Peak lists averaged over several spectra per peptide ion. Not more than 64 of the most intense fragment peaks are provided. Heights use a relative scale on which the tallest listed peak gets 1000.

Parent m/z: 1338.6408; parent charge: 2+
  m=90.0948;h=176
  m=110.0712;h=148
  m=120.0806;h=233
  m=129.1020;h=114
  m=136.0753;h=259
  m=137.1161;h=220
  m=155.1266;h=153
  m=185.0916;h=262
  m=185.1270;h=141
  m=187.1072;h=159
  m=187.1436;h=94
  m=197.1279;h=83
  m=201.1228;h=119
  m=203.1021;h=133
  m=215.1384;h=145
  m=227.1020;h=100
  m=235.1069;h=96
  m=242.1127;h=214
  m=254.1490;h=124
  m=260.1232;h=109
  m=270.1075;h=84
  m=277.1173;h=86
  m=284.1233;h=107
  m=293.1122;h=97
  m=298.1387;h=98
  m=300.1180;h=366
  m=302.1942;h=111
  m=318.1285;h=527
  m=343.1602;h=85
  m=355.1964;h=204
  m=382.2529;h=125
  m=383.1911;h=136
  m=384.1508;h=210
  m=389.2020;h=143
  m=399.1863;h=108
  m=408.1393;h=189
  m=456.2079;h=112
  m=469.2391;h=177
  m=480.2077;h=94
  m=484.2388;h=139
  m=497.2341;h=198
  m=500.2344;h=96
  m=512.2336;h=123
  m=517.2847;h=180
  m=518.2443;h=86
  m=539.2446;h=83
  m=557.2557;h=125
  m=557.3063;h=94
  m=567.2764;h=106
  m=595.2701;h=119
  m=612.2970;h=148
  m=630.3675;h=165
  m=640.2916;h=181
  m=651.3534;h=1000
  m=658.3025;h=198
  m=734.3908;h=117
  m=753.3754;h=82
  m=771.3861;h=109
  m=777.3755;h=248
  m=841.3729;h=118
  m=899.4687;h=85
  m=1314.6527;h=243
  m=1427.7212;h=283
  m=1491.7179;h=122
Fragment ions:
| m/z | ion |
|---|---|
| 203.1021 | b2 |
| 318.1285 | b3 |
| 518.2443 | b5 |
| 1314.6527 | b13 |
| 129.1020 | y1-H2O |
| 185.0916 | b2-H2O |
| 300.1180 | b3-H2O |
| 399.1863 | b4-H2O |
| 500.2344 | b5-H2O |
| 557.2557 | b6-H2O |
| 658.3025 | b7-H2O |
| 771.3861 | b8-H2O |
| 242.1127 | int TGT-H2O |
| 260.1232 | int TGT |
| 284.1233 | int PEG |
| 383.1911 | int PEGV |
| 512.2336 | int PEGVE |
Assignment: TTDVTGTIELPEGVEM(+57.02)VM(+15.99)PGD(+57.02)NIK (less likely, 15%); else TTDVTGTIE(+57.02)LPEGVEM(+57.02)VM(+15.99)PGDNIK (less likely, 15%); else TTDVTGTIELPEGVE(+57.02)M(+57.02)VM(+15.99)PGDNIK (less likely, 15%); else TTDVTGTIELPE(+57.02)GVEM(+57.02)VM(+15.99)PGDNIK (less likely, 10%); else something unlisted (about even, 45%)
The site of the modification is ambiguous.

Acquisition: Sample from Escherichia coli. Dissociation method: HCD.